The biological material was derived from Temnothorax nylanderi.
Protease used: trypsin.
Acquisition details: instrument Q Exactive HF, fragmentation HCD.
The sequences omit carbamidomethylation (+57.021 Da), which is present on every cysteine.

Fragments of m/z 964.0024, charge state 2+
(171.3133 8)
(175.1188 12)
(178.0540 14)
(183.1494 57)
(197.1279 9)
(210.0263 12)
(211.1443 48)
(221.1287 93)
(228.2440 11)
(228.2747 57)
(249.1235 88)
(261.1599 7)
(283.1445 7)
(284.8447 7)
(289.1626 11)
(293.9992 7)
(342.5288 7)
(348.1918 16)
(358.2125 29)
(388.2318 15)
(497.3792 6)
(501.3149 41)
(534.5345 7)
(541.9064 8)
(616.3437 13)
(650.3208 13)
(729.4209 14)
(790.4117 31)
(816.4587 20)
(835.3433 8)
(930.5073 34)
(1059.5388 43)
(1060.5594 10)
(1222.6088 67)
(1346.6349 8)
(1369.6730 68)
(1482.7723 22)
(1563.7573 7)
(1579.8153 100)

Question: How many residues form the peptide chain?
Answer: 16 amino acid residues.

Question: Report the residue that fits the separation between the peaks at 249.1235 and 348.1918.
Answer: Measured gap 99.0683 versus residue mass 99.0684: a match to valine (V).

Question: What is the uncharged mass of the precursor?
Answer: Mass (neutral) 1925.990 Da, computed as (m/z − 1.00728) × 2.

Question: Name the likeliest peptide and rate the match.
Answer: TFVPLFYENSIDLVNR - secure, 99%

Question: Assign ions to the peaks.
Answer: y13 1579.8153, a2 221.1287, b2 249.1235, y11 1369.6730, y10 1222.6088, internal PL-28 183.1494, internal PL 211.1443, y9 1059.5388, y4 501.3149, y8 930.5073, y13(2+) 790.4117, internal PLF 358.2125, y12 1482.7723, y7 816.4587, b3 348.1918, y3 388.2318, y6 729.4209, y5 616.3437, internal PLFYE 650.3208, y1 175.1188, y2 289.1626, internal VP 197.1279, internal LF 261.1599